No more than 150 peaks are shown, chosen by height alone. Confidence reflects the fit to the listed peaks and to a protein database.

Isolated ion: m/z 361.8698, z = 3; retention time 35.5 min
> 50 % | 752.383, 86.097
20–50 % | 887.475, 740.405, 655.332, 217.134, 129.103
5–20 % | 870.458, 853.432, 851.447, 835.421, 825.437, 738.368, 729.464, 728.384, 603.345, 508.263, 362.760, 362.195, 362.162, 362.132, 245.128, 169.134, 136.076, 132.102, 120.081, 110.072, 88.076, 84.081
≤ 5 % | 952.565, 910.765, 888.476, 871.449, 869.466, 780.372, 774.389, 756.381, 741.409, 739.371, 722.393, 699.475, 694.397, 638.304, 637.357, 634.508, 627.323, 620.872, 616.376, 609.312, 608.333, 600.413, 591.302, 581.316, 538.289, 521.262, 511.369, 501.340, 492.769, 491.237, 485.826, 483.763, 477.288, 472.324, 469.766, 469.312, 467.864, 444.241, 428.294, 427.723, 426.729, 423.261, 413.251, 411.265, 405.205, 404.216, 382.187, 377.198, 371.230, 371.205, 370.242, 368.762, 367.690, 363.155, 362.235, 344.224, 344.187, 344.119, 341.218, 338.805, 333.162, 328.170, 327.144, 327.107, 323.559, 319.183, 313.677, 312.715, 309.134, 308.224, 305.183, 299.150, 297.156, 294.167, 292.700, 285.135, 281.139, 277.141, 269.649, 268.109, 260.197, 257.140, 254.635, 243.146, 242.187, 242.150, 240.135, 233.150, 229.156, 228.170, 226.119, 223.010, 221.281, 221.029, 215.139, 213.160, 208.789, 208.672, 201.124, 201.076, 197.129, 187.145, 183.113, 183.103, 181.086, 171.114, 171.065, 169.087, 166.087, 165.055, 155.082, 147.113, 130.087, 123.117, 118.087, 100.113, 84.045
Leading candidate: VPFHRVDTI (prob. 99%)
Modifications: none; Chemical formula: C50H78N14O13; Cleavages seen: 7 of 8; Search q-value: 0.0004; Measured neutral mass: 1082.588 Da
Annotated peaks:
immonium L/I 86.097
immonium H 110.072
immonium F 120.081
y_1 132.102
a_2 169.134
b_2 197.129
y_2-H2O 215.139
y_2 233.150
b_5^2+ 319.183
int(RVD) 371.205
int(PFH) 382.187
y_7^2+ 444.241
y_8-H2O^2+ 483.763
y_8^2+ 492.769
int(HRVD) 508.263
int(PFHR) 538.289
y_5 603.345
b_5 637.357
y_6-H2O 722.393
y_6 740.405
y_6 isotope 741.409
int(PFHRVD) 752.383
b_7 851.447
y_7-H2O 869.466
y_7 887.475
y_7 isotope 888.476

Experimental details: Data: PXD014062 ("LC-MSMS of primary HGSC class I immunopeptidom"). The sample was sourced from Homo sapiens. Data were acquired on peptides that had not been treated with a protease. Mass spectrometer used: Q Exactive HF.